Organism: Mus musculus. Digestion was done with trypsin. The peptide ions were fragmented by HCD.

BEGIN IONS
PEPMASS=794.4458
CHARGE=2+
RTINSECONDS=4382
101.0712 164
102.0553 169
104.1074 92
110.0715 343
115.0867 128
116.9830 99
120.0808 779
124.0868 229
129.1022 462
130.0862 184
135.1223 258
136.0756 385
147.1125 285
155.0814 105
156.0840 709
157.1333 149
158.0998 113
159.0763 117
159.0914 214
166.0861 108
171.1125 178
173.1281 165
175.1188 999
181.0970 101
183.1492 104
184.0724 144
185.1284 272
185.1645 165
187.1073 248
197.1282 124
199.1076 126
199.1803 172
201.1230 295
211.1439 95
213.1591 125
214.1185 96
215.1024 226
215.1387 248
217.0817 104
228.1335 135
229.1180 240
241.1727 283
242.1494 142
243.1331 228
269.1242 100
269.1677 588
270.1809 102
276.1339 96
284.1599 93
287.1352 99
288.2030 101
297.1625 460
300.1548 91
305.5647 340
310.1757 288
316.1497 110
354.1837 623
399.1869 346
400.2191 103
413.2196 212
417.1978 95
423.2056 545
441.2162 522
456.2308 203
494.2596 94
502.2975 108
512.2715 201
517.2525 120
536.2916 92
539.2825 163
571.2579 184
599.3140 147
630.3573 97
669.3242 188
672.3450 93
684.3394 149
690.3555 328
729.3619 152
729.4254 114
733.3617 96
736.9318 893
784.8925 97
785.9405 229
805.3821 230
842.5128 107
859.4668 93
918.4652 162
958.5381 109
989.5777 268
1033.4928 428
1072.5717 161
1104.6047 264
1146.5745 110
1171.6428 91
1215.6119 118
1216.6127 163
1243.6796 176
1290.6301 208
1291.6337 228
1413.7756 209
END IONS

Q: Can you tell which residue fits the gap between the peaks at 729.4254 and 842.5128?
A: The match is leucine or isoleucine (L/I): gap 113.0874, residue mass 113.0841.

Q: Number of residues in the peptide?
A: 13 residues in total.

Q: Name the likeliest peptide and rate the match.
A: DVIRDFLVNVLER
Match confidence: firm

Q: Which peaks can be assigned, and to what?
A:
imm. E 102.0553
imm. F 120.0808
y1 175.1188
a2 187.1073
b2 215.1024
y2-NH3 287.1352
b3-H2O 310.1757
y3-NH3 400.2191
b5 599.3140
y5 630.3573
b6-NH3 729.3619
y6 729.4254
y12++ 736.9318
precursor-NH3++ 785.9405
y7 842.5128
b7 859.4668
b8 958.5381
y8 989.5777
b9 1072.5717
y9 1104.6047
b10 1171.6428
y10-NH3 1243.6796
b12 1413.7756

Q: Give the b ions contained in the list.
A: b2, b5, b7, b8, b9, b10 and b12.